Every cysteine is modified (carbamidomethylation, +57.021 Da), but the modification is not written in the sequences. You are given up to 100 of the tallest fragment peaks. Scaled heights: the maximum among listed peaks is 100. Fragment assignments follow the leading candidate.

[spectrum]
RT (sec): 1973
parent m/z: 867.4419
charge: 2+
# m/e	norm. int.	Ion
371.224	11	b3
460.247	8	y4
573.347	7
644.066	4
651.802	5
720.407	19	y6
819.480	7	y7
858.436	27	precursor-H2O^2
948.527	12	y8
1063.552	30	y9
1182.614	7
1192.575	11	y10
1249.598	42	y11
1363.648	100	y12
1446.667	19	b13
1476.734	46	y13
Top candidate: EKINGEDEVFIGDIR
Probability: 0.99
Modifications: none; Formula: C75H120N20O27; Precursor error: +3.5 ppm; Intensity explained: 94%; Cleavages seen: 10 of 14; Observed mass: 1732.869 Da; Residues the ladder does not order: E1-K2, F10-I11, G12-D13, I14-R15

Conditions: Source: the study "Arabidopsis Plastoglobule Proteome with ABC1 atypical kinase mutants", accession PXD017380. The sample comes from Arabidopsis thaliana. The sample: strain: Col-0; time: 2.5 weeks growth; medium: soil, 16 hour photoperiod. Cleavage enzyme: trypsin. What were the spectra measured on? Q Exactive.